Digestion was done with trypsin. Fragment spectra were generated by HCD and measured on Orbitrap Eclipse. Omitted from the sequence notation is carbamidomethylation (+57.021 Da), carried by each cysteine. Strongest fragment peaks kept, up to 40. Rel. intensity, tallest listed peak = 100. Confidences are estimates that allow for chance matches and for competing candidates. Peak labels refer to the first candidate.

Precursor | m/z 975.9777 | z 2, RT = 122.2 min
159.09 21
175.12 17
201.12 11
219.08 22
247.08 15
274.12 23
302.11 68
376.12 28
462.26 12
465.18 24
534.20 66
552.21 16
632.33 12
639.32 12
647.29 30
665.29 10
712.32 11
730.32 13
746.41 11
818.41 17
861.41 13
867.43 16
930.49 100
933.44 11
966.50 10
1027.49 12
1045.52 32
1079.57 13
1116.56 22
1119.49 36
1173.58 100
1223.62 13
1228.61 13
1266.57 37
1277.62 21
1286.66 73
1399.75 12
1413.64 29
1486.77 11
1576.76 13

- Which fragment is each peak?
    462.26 y(4)
  746.41 y(7) +ANV
  930.49 y(9) +PS
  1045.52 y(10) +D
  1116.56 y(11) +A
  1173.58 y(12) +G
  1286.66 y(13) +L
  1399.75 y(14) +I
  1486.77 y(15) +S
  302.11 b(2) +DW
  465.18 b(3) +Y
  552.21 b(4) +S
  665.29 b(5) +I
  1576.76 b(15)
  1027.49 y(10)-H2O
  534.20 b(4)-H2O
  647.29 b(5)-H2O
  274.12 a(2)
  201.12 internal SI
  159.09 imm W

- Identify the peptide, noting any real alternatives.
  DWYSILGADPSANVSDLK, 99%
Probable co-eluting peptide: DMEYFFGEDWEEQVK/2 at m/z 976.40, with b(2) 247.08, b(3) 376.12, y(5) 632.33, y(6) 818.41, y(10) 1266.57, y(11) 1413.64